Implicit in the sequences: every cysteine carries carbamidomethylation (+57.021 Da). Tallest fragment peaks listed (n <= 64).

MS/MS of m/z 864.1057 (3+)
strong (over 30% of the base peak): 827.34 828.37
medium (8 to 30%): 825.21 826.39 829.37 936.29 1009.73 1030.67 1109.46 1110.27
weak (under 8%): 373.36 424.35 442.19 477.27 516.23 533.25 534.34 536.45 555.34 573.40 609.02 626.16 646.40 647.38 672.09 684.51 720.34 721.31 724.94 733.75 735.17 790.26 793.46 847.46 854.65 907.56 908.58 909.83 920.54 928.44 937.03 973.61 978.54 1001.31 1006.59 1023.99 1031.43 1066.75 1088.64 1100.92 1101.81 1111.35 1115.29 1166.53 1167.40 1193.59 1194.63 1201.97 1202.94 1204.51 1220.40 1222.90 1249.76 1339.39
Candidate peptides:
#1 STAISLFYELSENDLNFIK[+43.0058]QSK (prob. 60%)
#2 STAISLFYELSENDLNFIKQSK[+43.0058] (prob. 5%)
Neutral mass: 2589.295 Da
Assignments (first sequence): 373.36 [b4] | 533.25 [y4] | 534.34 [y4 iso1] | 555.34 [b6-H2O] | 646.40 [y5] | 793.46 [y6] | 854.65 [y14++] | 907.56 [y7] | 908.58 [y7 iso1] | 936.29 [y15++] | 1009.73 [y16++] | 1109.46 [y18++] | 1115.29 [b19++]

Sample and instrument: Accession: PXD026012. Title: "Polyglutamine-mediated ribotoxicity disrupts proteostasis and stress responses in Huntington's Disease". Species in the dataset: Homo sapiens and Mus musculus. Sample details: method: CID, ion trap MS/MS peak list (MaxQuant). The peptides result from digestion with trypsin. Expect fragment mass errors of up to 0.5 m/z.